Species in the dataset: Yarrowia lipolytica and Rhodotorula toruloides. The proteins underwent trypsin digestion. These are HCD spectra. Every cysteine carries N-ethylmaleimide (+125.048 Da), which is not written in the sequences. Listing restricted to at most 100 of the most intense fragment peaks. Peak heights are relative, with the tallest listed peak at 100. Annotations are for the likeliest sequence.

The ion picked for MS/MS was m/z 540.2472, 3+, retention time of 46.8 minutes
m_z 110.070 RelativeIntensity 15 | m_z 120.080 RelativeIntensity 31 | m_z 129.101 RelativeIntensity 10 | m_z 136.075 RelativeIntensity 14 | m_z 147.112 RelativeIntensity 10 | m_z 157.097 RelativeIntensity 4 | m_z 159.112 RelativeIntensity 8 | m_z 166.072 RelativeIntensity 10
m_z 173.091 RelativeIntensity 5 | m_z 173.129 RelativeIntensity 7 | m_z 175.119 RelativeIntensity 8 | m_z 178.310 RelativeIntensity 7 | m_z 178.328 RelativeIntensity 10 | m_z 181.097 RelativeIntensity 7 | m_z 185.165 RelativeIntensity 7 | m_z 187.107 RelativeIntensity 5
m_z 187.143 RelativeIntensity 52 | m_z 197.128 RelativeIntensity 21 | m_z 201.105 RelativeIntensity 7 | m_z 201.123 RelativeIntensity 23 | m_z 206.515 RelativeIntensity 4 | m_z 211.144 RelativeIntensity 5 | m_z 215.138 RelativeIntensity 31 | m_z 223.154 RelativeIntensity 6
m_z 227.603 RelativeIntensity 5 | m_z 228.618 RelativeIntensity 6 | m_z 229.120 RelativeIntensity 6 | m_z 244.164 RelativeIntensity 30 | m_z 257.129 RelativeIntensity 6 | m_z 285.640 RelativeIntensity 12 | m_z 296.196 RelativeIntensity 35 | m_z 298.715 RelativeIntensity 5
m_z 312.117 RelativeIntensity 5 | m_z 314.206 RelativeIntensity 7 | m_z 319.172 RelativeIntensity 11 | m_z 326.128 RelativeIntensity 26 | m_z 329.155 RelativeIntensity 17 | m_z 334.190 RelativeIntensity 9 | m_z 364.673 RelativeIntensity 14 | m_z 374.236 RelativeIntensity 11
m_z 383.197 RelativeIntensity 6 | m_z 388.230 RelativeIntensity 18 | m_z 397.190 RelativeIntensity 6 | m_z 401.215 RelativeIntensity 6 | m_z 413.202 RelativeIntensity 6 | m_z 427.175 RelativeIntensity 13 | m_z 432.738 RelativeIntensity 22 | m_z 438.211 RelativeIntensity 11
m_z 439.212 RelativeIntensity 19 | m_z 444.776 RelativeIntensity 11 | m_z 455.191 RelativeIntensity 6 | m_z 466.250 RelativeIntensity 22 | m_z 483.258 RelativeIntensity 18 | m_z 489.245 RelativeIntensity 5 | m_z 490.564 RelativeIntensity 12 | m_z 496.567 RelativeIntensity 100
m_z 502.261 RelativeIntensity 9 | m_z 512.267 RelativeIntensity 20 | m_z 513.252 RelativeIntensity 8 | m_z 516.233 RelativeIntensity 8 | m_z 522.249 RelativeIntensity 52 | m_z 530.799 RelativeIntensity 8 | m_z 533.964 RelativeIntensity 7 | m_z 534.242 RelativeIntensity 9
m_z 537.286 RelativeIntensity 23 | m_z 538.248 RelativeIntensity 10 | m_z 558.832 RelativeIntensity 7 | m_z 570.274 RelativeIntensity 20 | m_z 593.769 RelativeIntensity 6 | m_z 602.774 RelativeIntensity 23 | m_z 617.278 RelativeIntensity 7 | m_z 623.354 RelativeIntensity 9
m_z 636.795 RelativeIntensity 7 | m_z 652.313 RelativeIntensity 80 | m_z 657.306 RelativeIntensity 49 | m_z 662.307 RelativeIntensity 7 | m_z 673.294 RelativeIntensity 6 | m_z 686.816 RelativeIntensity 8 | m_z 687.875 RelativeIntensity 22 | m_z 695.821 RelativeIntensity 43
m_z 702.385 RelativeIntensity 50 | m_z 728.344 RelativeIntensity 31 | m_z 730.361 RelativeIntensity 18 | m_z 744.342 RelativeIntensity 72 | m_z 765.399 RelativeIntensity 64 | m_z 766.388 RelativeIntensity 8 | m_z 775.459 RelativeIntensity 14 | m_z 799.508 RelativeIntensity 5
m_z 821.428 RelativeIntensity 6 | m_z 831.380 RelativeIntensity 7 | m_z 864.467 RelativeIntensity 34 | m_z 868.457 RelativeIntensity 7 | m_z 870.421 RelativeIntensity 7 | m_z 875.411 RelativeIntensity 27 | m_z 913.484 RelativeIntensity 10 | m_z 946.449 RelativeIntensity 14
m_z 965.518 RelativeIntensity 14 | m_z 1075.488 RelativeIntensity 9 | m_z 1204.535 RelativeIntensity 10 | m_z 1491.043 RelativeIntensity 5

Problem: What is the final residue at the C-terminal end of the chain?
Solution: Arginine (R)

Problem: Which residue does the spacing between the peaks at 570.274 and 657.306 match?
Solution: A gap of 87.032 fits serine (S), residue mass 87.032.

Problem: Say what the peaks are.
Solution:
175.12: y1
319.17: y3
228.62: y4 2+
513.25: y5
257.13: y5 2+
570.27: y6
285.64: y6 2+
657.31: y7
329.16: y7 2+
728.34: y8
364.67: y8 2+
875.41: y9
438.21: y9 2+
946.45: y10
1075.49: y11
538.25: y11 2+
1204.54: y12
602.77: y12 2+
652.31: y13 2+
695.82: y14 2+
744.34: y15 2+
496.57: y15 3+
673.29: b6
593.77: y12-H2O 2+
686.82: y14-H2O 2+
397.19: b4-H2O
201.11: a2
534.24: p-H2O 3+
413.20: internal-PSVE
110.07: imm(H)
120.08: imm(F)

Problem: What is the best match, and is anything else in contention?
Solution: MPSVEEAFASGGHGSR, probability 99%